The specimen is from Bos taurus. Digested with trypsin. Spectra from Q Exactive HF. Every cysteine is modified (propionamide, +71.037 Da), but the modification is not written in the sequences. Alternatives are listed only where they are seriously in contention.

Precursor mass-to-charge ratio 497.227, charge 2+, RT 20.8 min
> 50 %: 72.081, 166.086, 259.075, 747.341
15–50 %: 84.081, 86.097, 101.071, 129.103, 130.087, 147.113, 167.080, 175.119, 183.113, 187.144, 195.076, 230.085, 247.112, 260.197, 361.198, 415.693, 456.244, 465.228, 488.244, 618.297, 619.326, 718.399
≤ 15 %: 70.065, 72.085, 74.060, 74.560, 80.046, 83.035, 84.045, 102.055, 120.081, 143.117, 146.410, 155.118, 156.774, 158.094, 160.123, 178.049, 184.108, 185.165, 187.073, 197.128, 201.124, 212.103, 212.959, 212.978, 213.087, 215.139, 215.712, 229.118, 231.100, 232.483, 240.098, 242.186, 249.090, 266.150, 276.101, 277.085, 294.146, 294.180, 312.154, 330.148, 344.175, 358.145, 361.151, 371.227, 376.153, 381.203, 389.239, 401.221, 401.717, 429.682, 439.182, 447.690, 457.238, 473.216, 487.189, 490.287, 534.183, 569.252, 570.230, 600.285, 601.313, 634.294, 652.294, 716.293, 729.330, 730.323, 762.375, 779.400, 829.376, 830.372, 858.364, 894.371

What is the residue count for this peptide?
The peptide is 7 residues long.

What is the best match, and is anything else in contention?
VM(ox)EQEWR
Certainty: 99%
Alternatives: none in contention

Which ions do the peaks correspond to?
* 175.119 = y1+
* 361.198 = y2+
* 618.297 = y4+
* 747.341 = y5+
* 894.371 = y6+
* 447.690 = y6++
* 247.112 = b2+
* 376.153 = b3+
* 158.094 = y1-NH3+
* 344.175 = y2-NH3+
* 473.216 = y3-NH3+
* 600.285 = y4-H2O+
* 729.330 = y5-H2O+
* 730.323 = y5-NH3+
* 830.372 = y6-CH4SO+
* 415.693 = y6-CH4SO++
* 439.182 = y6-NH3++
* 183.113 = b2-CH4SO+
* 312.154 = b3-CH4SO+
* 358.145 = b3-H2O+
* 487.189 = b4-NH3+
* 569.252 = b5-CH4SO+
* 465.228 = precursor-CH4SO++
* 534.183 = int M(ox)EQE
* 72.081 = imm(V)
* 84.045 = imm(E-H2O)
* 101.071 = imm(Q)
* 102.055 = imm(E)
Probable co-eluting peptide: QM(ox)VETELK (2+, m/z 497.25): y1+ 147.113, y2+ 260.197, b2+ 276.101, y3+ 389.239, y4+ 490.287, y5+ 619.326, y6+ 718.399